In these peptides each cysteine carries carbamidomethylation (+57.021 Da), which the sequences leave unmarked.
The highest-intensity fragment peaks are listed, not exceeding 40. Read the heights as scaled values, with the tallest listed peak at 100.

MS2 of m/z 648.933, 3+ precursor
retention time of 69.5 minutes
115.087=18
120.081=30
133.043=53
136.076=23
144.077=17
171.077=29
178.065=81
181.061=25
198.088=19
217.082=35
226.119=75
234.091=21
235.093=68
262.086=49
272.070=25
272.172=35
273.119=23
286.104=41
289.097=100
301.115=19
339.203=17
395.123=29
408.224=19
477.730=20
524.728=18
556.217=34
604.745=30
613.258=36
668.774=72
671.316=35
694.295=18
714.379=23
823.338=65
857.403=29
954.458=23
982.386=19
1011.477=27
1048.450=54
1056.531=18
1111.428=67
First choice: CQPSGHWEEPQITCTD (high)
Calculated mass: 1943.7778 Da
Share of listed intensity explained: 39%
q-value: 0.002
Termini: one end was not made by the enzyme
Order not fixed by the main ion series: C1-Q2, P3-E8, I12-T13, T15-D16
Labelled peaks:
115.087=18 unknown
120.081=30 unknown
133.043=53 a1
136.076=23 unknown
144.077=17 unknown
171.077=29 unknown
178.065=81 unknown
181.061=25 unknown
198.088=19 unknown
217.082=35 y2-18
226.119=75 unknown
234.091=21 unknown
235.093=68 y2
262.086=49 unknown
272.070=25 b2-17
272.172=35 unknown
273.119=23 unknown
286.104=41 unknown
289.097=100 b2
301.115=19 unknown
339.203=17 int(PQI)
395.123=29 y3
408.224=19 unknown
477.730=20 unknown
524.728=18 unknown
556.217=34 b9^2
604.745=30 b10^2
613.258=36 unknown
668.774=72 b11^2
671.316=35 unknown
694.295=18 int(PSGHWE)
714.379=23 unknown
823.338=65 unknown
857.403=29 unknown
954.458=23 unknown
982.386=19 b8
1011.477=27 unknown
1048.450=54 unknown
1056.531=18 unknown
1111.428=67 b9

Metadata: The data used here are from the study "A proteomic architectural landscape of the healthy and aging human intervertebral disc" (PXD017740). Biological source: Homo sapiens. Pulverised disc tissue extracted with 4M GuHCl, ethanol precipitated, reduced/alkylated, trypsin/LysC digested, high-pH reversed-phase fractionated into 4 fractions; nanoLC C18 50 cm, Orbitrap Fusion Lumos, positive DDA, HCD, label-free MaxQuant LFQ. Recorded for this sample: material: intervertebral disc; extract: 4M guanidine hydrochloride extract, tryptic peptides; fraction: high pH reversed-phase fraction 2. Cleaved with trypsin. Acquisition: HCD on Orbitrap Fusion Lumos.